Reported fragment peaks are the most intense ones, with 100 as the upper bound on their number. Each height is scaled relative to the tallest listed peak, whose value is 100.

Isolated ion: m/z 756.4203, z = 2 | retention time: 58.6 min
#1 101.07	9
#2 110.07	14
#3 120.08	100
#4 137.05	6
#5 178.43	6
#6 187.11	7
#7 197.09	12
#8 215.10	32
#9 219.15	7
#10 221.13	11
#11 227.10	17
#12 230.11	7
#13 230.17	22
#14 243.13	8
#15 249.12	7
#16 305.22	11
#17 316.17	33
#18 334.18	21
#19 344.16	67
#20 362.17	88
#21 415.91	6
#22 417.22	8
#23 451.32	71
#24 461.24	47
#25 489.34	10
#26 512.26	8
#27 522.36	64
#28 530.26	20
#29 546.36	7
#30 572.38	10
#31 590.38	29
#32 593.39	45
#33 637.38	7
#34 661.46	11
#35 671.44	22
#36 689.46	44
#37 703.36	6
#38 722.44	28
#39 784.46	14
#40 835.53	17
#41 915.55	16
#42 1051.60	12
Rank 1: (+42.01)-ATFVSELEAAK(+304.21)
Reliability: very high, 99%
Could also be: none
Elemental formula: C62[13C]7H111N13[15N]2O22; Precursor error: +3.8 ppm; Backbone bonds with an ion: 8 of 10; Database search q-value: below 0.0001; Protein: Transcriptional adapter 1 (Tada1, Q99LM9); Location: 2-12; Precursor neutral mass: 1510.826 Da
Labelled peaks: 120.08 -> immonium F, 187.11 -> a2, 197.09 -> b2-H2O, 215.10 -> b2, 221.13 -> int. TF-CO, 243.13 -> int. EL, 249.12 -> int. TF, 305.22 -> intact tag, 334.18 -> a3, 344.16 -> b3-H2O, 362.17 -> b3, 451.32 -> y1, 461.24 -> b4, 522.36 -> y2, 530.26 -> b5-H2O, 593.39 -> y3, 722.44 -> y4, 835.53 -> y5, 1051.60 -> y7

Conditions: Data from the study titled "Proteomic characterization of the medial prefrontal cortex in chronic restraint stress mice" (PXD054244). The sample material stems from Mus musculus. Experimental condition: material: medial prefrontal cortex. Digestion protease: trypsin. Data acquired on Orbitrap Fusion Lumos.